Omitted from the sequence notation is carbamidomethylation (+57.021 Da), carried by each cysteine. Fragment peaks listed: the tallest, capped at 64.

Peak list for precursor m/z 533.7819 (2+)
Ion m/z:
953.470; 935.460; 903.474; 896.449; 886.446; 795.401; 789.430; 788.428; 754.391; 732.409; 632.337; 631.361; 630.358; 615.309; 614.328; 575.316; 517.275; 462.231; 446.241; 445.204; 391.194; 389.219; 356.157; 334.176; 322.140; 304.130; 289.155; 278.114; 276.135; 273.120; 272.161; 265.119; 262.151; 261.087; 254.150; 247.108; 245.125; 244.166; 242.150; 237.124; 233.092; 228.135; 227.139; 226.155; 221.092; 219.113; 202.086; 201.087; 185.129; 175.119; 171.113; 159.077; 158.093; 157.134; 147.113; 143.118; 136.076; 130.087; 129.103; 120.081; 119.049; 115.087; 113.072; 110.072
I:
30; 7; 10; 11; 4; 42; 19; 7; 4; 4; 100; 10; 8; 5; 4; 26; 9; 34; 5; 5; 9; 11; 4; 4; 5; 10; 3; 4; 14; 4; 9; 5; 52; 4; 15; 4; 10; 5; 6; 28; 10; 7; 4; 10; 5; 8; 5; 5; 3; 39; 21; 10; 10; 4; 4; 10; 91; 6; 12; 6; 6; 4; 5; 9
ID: LGTYGLAESR
Match confidence: secure
Close rivals: none
PTMs: none
Calculated mass: 1065.5455 Da
Mass error: +3.5 ppm
Bond coverage: 9 of 9
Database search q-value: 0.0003
Species: Mus musculus
Observed mass: 1065.549 Da
Matched peaks: 175.119 -> y1; 262.151 -> y2; 391.194 -> y3; 462.231 -> y4; 575.316 -> y5; 632.337 -> y6; 795.401 -> y7; 896.449 -> y8; 953.470 -> y9; 171.113 -> b2; 272.161 -> b3; 158.093 -> y1-NH3; 245.125 -> y2-NH3; 445.204 -> y4-NH3; 614.328 -> y6-H2O; 615.309 -> y6-NH3; 935.460 -> y9-H2O; 254.150 -> b3-H2O; 143.118 -> a2; 244.166 -> a3; 157.134 -> internal-LA-CO; 159.077 -> internal-GT; 185.129 -> internal-LA; 201.087 -> internal-AE; 221.092 -> internal-YG; 237.124 -> internal-TY-CO; 242.150 -> internal-GLA; 247.108 -> internal-TY-H2O; 265.119 -> internal-TY; 304.130 -> internal-GTY-H2O; 322.140 -> internal-GTY; 334.176 -> internal-YGL; 136.076 -> Imm-Y

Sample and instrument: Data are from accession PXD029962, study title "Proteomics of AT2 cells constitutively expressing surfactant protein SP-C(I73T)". The analysed material came from Mus musculus. enzyme=trypsin. The instrument was Q Exactive HF, and the fragmentation method was HCD.